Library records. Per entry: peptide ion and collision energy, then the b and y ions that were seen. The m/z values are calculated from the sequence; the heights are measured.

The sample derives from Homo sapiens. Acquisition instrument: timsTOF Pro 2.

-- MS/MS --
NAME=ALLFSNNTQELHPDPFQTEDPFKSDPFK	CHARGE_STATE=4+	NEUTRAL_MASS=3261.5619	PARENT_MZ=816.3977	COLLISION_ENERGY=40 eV
| peak_mz | Relative | Annotation |
| ----- | ----- | ----- |
| 899.420 | 100 | y15 2+ |
| 391.234 | 42 | y3 |
| 1137.539 | 41 | y19 2+ |
| 294.181 | 40 | y2 |
| 841.907 | 39 | y14 2+ |
| 721.388 | 32 | y6 |
| 790.889 | 32 | b14 2+ |
| 298.213 | 30 | b3 |
| 861.446 | 30 | b8 |
| 1309.114 | 28 | y22 2+ |
| 868.456 | 27 | y7 |
| 532.313 | 26 | b5 |
| 965.509 | 25 | y8 |
| 1073.018 | 25 | y18 2+ |
| 947.947 | 24 | y16 2+ |
| 605.293 | 23 | y10 2+ |
| 1016.476 | 23 | y17 2+ |
| 1310.626 | 17 | y11 |
| 1252.092 | 17 | y21 2+ |
| 1080.536 | 12 | y9 |

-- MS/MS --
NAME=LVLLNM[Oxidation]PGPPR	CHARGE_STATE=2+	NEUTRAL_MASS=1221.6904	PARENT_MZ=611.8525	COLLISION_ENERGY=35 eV
| peak_mz | Relative | Annotation |
| ----- | ----- | ----- |
| 784.377 | 100 | y7 |
| 426.246 | 84 | y4 |
| 897.461 | 69 | y8 |
| 523.299 | 60 | y5 |
| 670.334 | 43 | y6 |
| 326.244 | 39 | b3 |
| 1109.614 | 28 | y10 |
| 1010.545 | 27 | y9 |
| 553.371 | 23 | b5 |
| 213.160 | 18 | b2 |
| 700.406 | 14 | b6 |
| 854.480 | 14 | b8 |

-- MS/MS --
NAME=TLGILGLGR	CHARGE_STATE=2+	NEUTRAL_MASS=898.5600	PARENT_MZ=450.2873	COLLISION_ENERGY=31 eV
| peak_mz | Relative | Annotation |
| ----- | ----- | ----- |
| 685.436 | 100 | y7 |
| 515.330 | 83 | y5 |
| 272.160 | 48 | b3 |
| 798.520 | 28 | y8 |
| 628.414 | 24 | y6 |
| 385.245 | 24 | b4 |
| 402.246 | 19 | y4 |

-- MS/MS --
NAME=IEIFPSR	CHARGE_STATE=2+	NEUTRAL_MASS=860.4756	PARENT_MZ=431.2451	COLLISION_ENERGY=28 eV
| peak_mz | Relative | Annotation |
| ----- | ----- | ----- |
| 506.272 | 100 | y4 |
| 359.204 | 79 | y3 |
| 748.399 | 76 | y6 |
| 619.356 | 74 | y5 |
| 262.151 | 47 | y2 |

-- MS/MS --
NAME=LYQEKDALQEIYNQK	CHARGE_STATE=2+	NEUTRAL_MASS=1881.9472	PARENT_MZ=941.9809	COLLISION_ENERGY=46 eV
| peak_mz | Relative | Annotation |
| ----- | ----- | ----- |
| 552.278 | 100 | y4 |
| 405.213 | 97 | b3 |
| 794.404 | 88 | y6 |
| 848.415 | 83 | b7 |
| 665.362 | 79 | y5 |
| 662.351 | 74 | b5 |
| 777.378 | 61 | b6 |
| 534.256 | 58 | b4 |
| 1035.547 | 53 | y8 |
| 1608.790 | 49 | b13 |
| 1349.706 | 48 | y11 |
| 1494.747 | 47 | b12 |
| 1221.611 | 43 | y10 |
| 1478.749 | 42 | y12 |
| 389.214 | 41 | y3 |
| 1218.600 | 40 | b10 |
| 961.499 | 39 | b8 |
| 1089.557 | 37 | b9 |
| 1106.584 | 25 | y9 |
| 922.463 | 22 | y7 |
| 1331.684 | 8 | b11 |

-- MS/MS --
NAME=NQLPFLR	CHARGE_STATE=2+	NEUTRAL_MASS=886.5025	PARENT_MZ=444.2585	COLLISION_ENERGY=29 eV
| peak_mz | Relative | Annotation |
| ----- | ----- | ----- |
| 532.324 | 100 | y4 |
| 645.408 | 40 | y5 |
| 773.467 | 35 | y6 |
| 288.203 | 34 | y2 |
| 356.193 | 27 | b3 |
| 435.271 | 26 | y3 |
| 243.109 | 24 | b2 |

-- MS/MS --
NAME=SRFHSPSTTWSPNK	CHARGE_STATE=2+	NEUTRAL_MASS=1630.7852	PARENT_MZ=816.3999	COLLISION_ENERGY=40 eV
| peak_mz | Relative | Annotation |
| ----- | ----- | ----- |
| 445.241 | 100 | y4 |
| 631.320 | 88 | y5 |
| 732.367 | 79 | y6 |
| 1001.480 | 69 | b9 |
| 615.300 | 57 | b5 |
| 833.415 | 51 | y7 |
| 391.209 | 39 | b3 |
| 1187.559 | 26 | b10 |
| 799.385 | 15 | b7 |

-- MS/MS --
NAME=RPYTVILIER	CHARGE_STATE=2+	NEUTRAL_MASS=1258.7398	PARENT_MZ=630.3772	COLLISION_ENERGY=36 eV
| peak_mz | Relative | Annotation |
| ----- | ----- | ----- |
| 617.341 | 100 | b5 |
| 254.161 | 87 | b2 |
| 843.530 | 80 | y7 |
| 956.593 | 75 | b8 |
| 1006.593 | 72 | y8 |
| 730.425 | 69 | b6 |
| 742.482 | 64 | y6 |
| 417.246 | 61 | y3 |
| 843.509 | 60 | b7 |
| 1085.635 | 58 | b9 |
| 530.330 | 41 | y4 |
| 1103.646 | 36 | y9 |
| 643.414 | 35 | y5 |

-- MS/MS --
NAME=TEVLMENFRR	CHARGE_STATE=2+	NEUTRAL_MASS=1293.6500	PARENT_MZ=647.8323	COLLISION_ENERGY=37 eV
| peak_mz | Relative | Annotation |
| ----- | ----- | ----- |
| 574.291 | 100 | b5 |
| 721.374 | 73 | y5 |
| 1064.567 | 57 | y8 |
| 478.288 | 52 | y3 |
| 592.331 | 50 | y4 |
| 852.414 | 38 | y6 |
| 330.166 | 36 | b3 |
| 1120.546 | 26 | b9 |
| 817.376 | 21 | b7 |
| 965.499 | 14 | y7 |

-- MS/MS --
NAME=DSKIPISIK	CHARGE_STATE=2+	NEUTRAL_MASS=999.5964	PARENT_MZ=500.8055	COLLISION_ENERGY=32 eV
| peak_mz | Relative | Annotation |
| ----- | ----- | ----- |
| 557.366 | 100 | y5 |
| 444.245 | 58 | b4 |
| 331.161 | 50 | b3 |
| 670.450 | 47 | y6 |
| 347.229 | 46 | y3 |
| 798.545 | 33 | y7 |
| 741.414 | 7 | b7 |

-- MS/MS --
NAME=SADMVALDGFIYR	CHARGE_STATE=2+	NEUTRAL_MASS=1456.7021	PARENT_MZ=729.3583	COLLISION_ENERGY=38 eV
| peak_mz | Relative | Annotation |
| ----- | ----- | ----- |
| 274.103 | 100 | b3 |
| 954.504 | 63 | y8 |
| 504.212 | 53 | b5 |
| 655.356 | 47 | y5 |
| 451.266 | 45 | y3 |
| 405.144 | 45 | b4 |
| 338.182 | 42 | y2 |
| 575.249 | 36 | b6 |
| 1120.534 | 35 | b11 |
| 883.467 | 34 | y7 |
| 1053.573 | 32 | y9 |
| 770.383 | 29 | y6 |
| 598.335 | 25 | y4 |
| 1299.640 | 14 | y11 |
| 1184.613 | 14 | y10 |

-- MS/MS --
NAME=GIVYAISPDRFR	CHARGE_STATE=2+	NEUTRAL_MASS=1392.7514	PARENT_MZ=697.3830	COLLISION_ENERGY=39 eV
| peak_mz | Relative | Annotation |
| ----- | ----- | ----- |
| 504.282 | 100 | b5 |
| 478.288 | 58 | y3 |
| 890.484 | 48 | y7 |
| 270.181 | 44 | b3 |
| 961.521 | 31 | y8 |
| 777.400 | 29 | y6 |
| 690.368 | 26 | y5 |
| 1219.647 | 26 | b11 |
| 593.315 | 21 | y4 |
| 1072.579 | 13 | b10 |
| 1124.585 | 11 | y9 |
| 617.366 | 6 | b6 |

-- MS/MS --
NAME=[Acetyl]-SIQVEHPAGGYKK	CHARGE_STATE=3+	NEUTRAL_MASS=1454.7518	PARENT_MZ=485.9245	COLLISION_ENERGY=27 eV
| peak_mz | Relative | Annotation |
| ----- | ----- | ----- |
| 607.320 | 100 | y11 2+ |
| 360.706 | 96 | y7 2+ |
| 429.235 | 91 | y8 2+ |
| 720.404 | 84 | y7 |
| 599.304 | 72 | b5 |
| 986.505 | 64 | y9 |
| 552.314 | 61 | y5 |
| 663.862 | 61 | y12 2+ |
| 543.291 | 56 | y10 2+ |
| 495.293 | 55 | y4 |
| 623.351 | 53 | y6 |
| 857.463 | 38 | y8 |